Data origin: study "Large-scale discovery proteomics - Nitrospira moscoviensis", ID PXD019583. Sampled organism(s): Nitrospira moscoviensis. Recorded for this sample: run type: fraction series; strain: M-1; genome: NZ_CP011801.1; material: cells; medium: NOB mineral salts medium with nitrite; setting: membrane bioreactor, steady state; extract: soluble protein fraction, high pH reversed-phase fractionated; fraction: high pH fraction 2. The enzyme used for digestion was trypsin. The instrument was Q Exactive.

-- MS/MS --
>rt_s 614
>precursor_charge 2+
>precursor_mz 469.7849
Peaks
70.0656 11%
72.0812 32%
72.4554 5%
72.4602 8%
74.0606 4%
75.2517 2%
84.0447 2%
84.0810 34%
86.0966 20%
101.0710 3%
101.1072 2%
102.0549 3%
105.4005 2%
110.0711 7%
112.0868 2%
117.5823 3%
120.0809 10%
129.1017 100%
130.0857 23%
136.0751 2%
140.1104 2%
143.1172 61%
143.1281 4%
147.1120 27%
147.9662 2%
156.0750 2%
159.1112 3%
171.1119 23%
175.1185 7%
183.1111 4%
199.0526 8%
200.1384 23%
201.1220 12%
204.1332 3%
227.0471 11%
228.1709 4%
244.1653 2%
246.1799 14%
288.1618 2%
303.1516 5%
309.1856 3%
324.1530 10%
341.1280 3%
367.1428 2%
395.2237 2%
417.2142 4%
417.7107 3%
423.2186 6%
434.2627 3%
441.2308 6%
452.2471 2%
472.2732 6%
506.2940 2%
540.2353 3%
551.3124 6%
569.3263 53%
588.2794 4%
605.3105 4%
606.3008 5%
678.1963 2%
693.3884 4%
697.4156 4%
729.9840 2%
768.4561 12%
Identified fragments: 129.1017 is y1-H2O, 143.1172 is a2, 569.3263 is y5, 84.0810 is imm(K-NH3), 72.0812 is imm(V), 147.1120 is y1, 200.1384 is internal AK, 171.1119 is b2, 130.0857 is y1-NH3, 246.1799 is y2, 768.4561 is y7, 70.0656 is imm(P), 324.1530 is internal PPE, 472.2732 is y4, 551.3124 is y5-H2O, 423.2186 is internal PPEV, 693.3884 is b7, 697.4156 is y6, 228.1709 is y2-H2O, 434.2627 is y8^2+, 102.0549 is imm(E), 84.0447 is imm(E-H2O), 101.1072 is imm(K), 452.2471 is internal KPPE
Shortlist:
1. AVAKPPEVK, probability 99%
PTMs: none | Chemical formula: C43H75N11O12 | Explained intensity: 72% | Bond coverage: 7 of 8 | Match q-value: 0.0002 | From protein: LemA family protein (NITMOv2_4640, A0A0K2GJ93) | Species: Nitrospira moscoviensis | Order not fixed by the main ion series: P6-E7